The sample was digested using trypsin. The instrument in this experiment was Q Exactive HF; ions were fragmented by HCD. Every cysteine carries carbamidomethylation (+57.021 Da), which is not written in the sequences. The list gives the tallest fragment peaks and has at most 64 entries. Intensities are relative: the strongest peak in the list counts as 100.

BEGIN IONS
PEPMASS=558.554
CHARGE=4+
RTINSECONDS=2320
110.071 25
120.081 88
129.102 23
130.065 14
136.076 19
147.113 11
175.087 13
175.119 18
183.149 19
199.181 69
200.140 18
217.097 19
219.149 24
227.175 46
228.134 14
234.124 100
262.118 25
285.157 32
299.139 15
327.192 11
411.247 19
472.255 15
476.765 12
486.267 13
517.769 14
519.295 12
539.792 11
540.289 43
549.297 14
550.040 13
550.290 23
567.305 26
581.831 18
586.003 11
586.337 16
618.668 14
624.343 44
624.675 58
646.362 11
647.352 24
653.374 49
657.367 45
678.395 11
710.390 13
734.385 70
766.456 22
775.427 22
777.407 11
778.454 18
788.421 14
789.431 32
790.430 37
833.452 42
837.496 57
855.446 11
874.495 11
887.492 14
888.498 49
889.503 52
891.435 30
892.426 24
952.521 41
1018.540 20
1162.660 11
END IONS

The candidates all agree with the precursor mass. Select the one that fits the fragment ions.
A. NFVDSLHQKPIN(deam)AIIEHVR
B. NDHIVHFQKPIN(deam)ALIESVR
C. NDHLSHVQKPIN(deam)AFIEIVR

It's A: NFVDSLHQKPIN(deam)AIIEHVR.

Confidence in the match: confident
Identified fragments: immonium H at 110.071, immonium F at 120.081, y1 at 175.119, a2 at 234.124, b2 at 262.118, y5 2+ at 327.192, y3 at 411.247, y8 2+ at 476.765, y13 3+ at 519.295, y4 at 540.289, y10 2+ at 581.831, y15 3+ at 586.003, y15 3+ isotope at 586.337, y16 3+ at 624.343, y16 3+ isotope at 624.675, y5 at 653.374, y17 3+ at 657.367, y6 at 766.456, y7 at 837.496, y8 at 952.521, y10 at 1162.660